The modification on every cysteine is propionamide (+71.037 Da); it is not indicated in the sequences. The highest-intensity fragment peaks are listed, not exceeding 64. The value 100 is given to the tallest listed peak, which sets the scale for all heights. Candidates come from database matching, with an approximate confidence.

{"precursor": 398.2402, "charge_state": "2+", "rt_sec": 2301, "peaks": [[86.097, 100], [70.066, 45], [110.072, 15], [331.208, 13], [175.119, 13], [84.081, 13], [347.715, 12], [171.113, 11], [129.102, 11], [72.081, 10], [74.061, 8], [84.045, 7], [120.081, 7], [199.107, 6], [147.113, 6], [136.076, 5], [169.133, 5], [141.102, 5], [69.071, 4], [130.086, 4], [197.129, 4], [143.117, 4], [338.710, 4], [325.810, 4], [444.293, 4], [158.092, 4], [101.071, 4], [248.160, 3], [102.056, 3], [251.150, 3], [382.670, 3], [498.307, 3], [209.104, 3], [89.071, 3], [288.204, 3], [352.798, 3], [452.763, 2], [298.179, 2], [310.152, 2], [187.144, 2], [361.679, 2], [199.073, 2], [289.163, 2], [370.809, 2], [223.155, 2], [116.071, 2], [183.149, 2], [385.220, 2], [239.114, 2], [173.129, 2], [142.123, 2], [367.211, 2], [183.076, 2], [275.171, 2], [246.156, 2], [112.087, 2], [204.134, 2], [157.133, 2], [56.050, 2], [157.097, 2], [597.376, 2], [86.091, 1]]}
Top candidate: TPVIHTK [85%] or anything else [15%]
Elemental formula: C36H62N10O10 | Matched intensity: 68% | Backbone bonds with an ion: 6 of 6 | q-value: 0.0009 | Protein: Creatine kinase U-type, mitochondrial (CKMT1A, P12532) | Observed mass: 794.466 Da | Cleavage: one end was not made by the enzyme
Peak assignments: 86.097 = L/I immonium, 70.066 = P immonium, 110.072 = H immonium, 84.081 = K-17 immonium, 347.715 = y6(2+), 171.113 = a2, 129.102 = y1-18, 72.081 = V immonium, 74.061 = a1, 199.107 = b2, 147.113 = y1, 169.133 = internal PV-28, 130.086 = y1-17, 197.129 = internal PV, 338.710 = y6-18(2+), 248.160 = y2, 251.150 = internal IH, 498.307 = y4, 298.179 = b3, 223.155 = internal IH-28, 385.220 = y3, 239.114 = internal HT, 367.211 = y3-18, 597.376 = y5

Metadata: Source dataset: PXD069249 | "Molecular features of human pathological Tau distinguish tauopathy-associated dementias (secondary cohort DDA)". The material is from Homo sapiens. Pathological Tau was isolated from post-mortem brain tissue of people with different tauopathies to find disease-specific molecular features. This subset compares progressive supranuclear palsy, corticobasal degeneration and Pick's disease in one brain region (Brodmann area 39). The protease here was trypsin. The instrument was Q Exactive HF, and the fragmentation method was HCD.